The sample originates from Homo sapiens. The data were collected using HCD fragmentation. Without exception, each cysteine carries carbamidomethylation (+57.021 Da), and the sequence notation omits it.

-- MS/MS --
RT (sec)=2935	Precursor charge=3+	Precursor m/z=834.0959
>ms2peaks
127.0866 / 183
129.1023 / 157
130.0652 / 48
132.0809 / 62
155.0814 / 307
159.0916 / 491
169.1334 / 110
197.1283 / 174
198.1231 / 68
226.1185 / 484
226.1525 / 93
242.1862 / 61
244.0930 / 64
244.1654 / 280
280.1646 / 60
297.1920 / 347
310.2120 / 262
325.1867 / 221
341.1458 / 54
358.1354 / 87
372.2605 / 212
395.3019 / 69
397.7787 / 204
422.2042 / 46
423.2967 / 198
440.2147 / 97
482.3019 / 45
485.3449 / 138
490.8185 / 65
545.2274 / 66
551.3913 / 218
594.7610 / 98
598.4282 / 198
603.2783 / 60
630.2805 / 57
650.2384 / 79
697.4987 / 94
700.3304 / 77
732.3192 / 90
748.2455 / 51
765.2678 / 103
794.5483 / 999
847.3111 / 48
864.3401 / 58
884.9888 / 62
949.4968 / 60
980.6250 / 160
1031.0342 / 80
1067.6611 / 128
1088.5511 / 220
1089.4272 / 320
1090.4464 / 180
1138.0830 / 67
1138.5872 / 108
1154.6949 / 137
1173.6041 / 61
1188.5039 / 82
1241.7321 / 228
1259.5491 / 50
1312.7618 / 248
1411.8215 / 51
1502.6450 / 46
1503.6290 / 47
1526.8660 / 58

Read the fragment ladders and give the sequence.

For precursor m/z 834.0959 and charge 3+: neutral mass 2499.266 Da.

y ions: C-terminus first, starting mass water plus a proton (19.018):
y2 244.1654: +225.1476 = a gap consistent with K + P
y3 372.2605: +128.0951 = K
y4 485.3449: +113.0844 = L/I
y5 598.4282: +113.0833 = L/I
y6 697.4987: +99.0705 = V
y7 794.5483: +97.0496 = P
y8 980.6250: +186.0767 = W
y9 1067.6611: +87.0361 = S
y10 1154.6949: +87.0338 = S
y11 1241.7321: +87.0372 = S
y12 1312.7618: +71.0297 = A
y13 1411.8215: +99.0597 = V
y14 1526.8660: +115.0445 = D
Step from the final y ion to the whole peptide (MH+): 973.41 = a gap, left open

Series: b; read from: N-terminus; start: a proton (1.007):
b2 155.0814: +154.0741 = a gap consistent with G + P
b3 226.1185: +71.0371 = A
b4 325.1867: +99.0682 = V
b5 440.2147: +115.0280 = D
b6 603.2783: +163.0636 = Y
b7 732.3192: +129.0409 = E
b? 1188.5039: +456.1847 = a gap, left open
b? 1259.5491: +71.0452 = A

b 732.3192 plus y 1526.8660 differs from the neutral mass plus two protons by 242.10 = a gap consistent with N + Q

Result: [154.0741]AVDYE[242.10]DVASSSWPVLLK[225.1476], incomplete where a mass is shown. Any L could be I.

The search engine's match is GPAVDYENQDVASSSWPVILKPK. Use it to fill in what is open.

The gap of 154.0741 is GP, calculated 154.074.
The gap of 242.10 is NQ, calculated 242.102.
The gap of 225.1476 is PK, calculated 225.148.
The peptide's calculated mass is 2499.265 Da.

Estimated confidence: high
Annotated peaks: a2 127.0866; y1-H2O 129.1023; b2 155.0814; imm W 159.0916; internal PV-CO 169.1334; internal PV 197.1283; a3 198.1231; b3 226.1185; internal LK 242.1862; internal EN 244.0930; y2 244.1654; a4 297.1920; internal PVI 310.2120; b4 325.1867; internal NQD 358.1354; y3 372.2605; y7 2+ 397.7787; b5-H2O 422.2042; internal PVIL 423.2967; b5 440.2147; y8-NH3 2+ 482.3019; y4 485.3449; y8 2+ 490.8185; internal PVILK 551.3913; y5 598.4282; b6 603.2783; y6 697.4987; b7 732.3192; y7 794.5483; y16 2+ 884.9888; y17 2+ 949.4968; y8 980.6250; y18 2+ 1031.0342; y9 1067.6611; y19 2+ 1088.5511; y20 2+ 1138.0830; y20 2+ isotope 1138.5872; y10 1154.6949; y21 2+ 1173.6041; b11 1188.5039; y11 1241.7321; b12 1259.5491; y12 1312.7618; y13 1411.8215; b15-H2O 1502.6450; b15-NH3 1503.6290; y14 1526.8660